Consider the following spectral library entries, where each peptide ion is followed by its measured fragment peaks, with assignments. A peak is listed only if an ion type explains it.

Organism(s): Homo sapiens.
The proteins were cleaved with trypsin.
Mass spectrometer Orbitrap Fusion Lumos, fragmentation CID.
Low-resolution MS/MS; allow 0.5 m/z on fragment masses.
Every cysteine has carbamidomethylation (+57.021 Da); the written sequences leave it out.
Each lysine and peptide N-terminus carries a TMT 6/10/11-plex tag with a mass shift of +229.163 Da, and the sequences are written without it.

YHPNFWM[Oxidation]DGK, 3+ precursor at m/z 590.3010
348.42 | 0.08 = y4++
358.28 | 0.09 = y1-H2O
371.23 | 0.38 = b4++
376.35 | 0.14 = y1
393.40 | 0.05 = b1
433.38 | 0.57 = y2
441.33 | 0.14 = y5++
444.83 | 0.69 = b5++
502.34 | 0.06 = a2
515.01 | 0.17 = y6++
530.36 | 1.00 = b2
537.88 | 0.46 = b6++
548.41 | 0.65 = y3
584.58 | 0.39 = prec-H2O+++
611.48 | 0.77 = b7++
620.43 | 0.90 = y8++
668.94 | 0.41 = b8++
695.46 | 0.59 = y4
697.48 | 0.08 = b9++
741.46 | 0.13 = b4
881.55 | 0.24 = y5
888.49 | 0.21 = b5
1028.59 | 0.10 = y6
1074.61 | 0.05 = b6
Assignment confidence: 0.99